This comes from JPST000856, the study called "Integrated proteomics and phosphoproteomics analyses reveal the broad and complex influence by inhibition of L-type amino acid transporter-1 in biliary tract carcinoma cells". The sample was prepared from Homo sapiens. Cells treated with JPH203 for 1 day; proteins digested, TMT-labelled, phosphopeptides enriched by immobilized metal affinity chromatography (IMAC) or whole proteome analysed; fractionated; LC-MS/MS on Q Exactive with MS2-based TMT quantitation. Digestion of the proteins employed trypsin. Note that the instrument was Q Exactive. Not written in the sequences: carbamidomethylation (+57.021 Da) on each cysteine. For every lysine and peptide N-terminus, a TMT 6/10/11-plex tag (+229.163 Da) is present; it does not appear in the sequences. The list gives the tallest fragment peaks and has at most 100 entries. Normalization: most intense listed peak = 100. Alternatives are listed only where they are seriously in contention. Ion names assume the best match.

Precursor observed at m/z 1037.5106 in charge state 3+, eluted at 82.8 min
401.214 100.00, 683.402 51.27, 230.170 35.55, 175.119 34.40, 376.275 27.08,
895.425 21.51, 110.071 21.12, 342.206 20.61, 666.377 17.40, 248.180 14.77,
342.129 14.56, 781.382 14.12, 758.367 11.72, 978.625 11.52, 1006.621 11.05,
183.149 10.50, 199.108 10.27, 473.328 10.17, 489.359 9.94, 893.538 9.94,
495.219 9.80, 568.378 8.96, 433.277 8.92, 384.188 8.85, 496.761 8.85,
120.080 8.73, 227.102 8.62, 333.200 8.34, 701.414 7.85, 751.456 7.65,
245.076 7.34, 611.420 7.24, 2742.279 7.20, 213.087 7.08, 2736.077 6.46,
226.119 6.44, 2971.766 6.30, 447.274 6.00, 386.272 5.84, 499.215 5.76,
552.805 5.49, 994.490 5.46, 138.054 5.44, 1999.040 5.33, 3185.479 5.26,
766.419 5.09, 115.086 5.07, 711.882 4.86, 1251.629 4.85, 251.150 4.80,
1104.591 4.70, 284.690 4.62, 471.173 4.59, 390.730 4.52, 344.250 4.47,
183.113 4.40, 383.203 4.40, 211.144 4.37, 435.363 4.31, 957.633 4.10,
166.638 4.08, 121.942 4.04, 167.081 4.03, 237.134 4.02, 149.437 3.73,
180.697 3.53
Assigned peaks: 175.119: y1, 401.214: y3, 758.367: y6, 895.425: y7, 994.490: y8, 1251.629: y11, 386.272: b1, 781.382: b4, 1104.591: b7, 552.805: b7 2+, 383.203: y3-H2O, 384.188: y3-NH3, 499.215: y4-NH3, 568.378: b3-H3PO4, 284.690: b3-H3PO4 2+, 683.402: b4-H3PO4, 342.206: b4-H3PO4 2+, 390.730: b5-H3PO4 2+, 893.538: b6-H3PO4, 447.274: b6-H3PO4 2+, 1006.621: b7-H3PO4, 766.419: b12-H3PO4 2+, 183.149: PL-CO internal, 199.108: PE-CO internal, 211.144: PL internal, 213.087: DP internal, 227.102: PE internal, 237.134: VH internal, 245.076: ED internal, 251.150: HL internal, 342.129: PED internal, 471.173: PEDE internal, 495.219: HLED internal, 110.071: imm(H), 230.170: tag ion
Sequence: RLS(+79.97)DPLLPSPEDETGSLVHLEDPER
Estimated probability: 99%
Other possibilities: none in contention
Precursor error: -2.3 ppm
Cleavages seen: 9 of 24
Protein match: Protein phosphatase Slingshot homolog 1 (SSH1, Q8WYL5)